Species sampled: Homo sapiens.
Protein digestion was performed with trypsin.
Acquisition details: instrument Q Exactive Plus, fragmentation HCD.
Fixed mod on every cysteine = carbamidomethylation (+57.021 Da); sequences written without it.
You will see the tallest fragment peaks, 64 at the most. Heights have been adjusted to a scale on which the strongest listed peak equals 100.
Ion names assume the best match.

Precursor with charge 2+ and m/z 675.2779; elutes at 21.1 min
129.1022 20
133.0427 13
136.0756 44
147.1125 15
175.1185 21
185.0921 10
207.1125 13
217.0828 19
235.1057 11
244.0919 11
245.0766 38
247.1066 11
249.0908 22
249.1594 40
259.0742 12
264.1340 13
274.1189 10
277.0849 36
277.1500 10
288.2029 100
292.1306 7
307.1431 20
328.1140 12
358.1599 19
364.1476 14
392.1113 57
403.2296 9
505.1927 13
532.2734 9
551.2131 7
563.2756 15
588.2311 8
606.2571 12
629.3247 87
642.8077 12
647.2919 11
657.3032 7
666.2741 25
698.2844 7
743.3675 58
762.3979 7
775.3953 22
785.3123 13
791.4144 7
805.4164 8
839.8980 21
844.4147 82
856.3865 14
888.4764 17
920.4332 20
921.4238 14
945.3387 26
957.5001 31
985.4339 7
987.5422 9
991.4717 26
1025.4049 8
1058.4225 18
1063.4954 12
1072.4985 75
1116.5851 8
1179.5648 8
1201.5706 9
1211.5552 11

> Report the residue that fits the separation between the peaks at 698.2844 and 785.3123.
Delta = 87.0279; match: serine (S) (residue mass 87.0320).

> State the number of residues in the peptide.
Its length is 10 residues.

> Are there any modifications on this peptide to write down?
Negative.

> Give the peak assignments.
147.1125 y1 +K, 307.1431 y2 +C, 551.2131 y4 +ED, 698.2844 y5 +F, 785.3123 y6 +S, 945.3387 y7 +C, 1058.4225 y8 +I, 292.1306 b2 +QY, 129.1022 y1-H2O, 274.1189 b2-H2O, 1025.4049 b8-H2O, 264.1340 a2, 666.2741 parent-H2O++, 133.0427 immonium C(cam), 136.0756 immonium Y

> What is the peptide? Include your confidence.
QYICSFEDCK [99%]

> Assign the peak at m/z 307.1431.
Assignment for m/z 307.1431: y2, i.e. the last 2 residues (CK), charge 1+.

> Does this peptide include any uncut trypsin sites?
None.

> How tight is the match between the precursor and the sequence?
-1.1 ppm, based on a calculated m/z of 675.2787.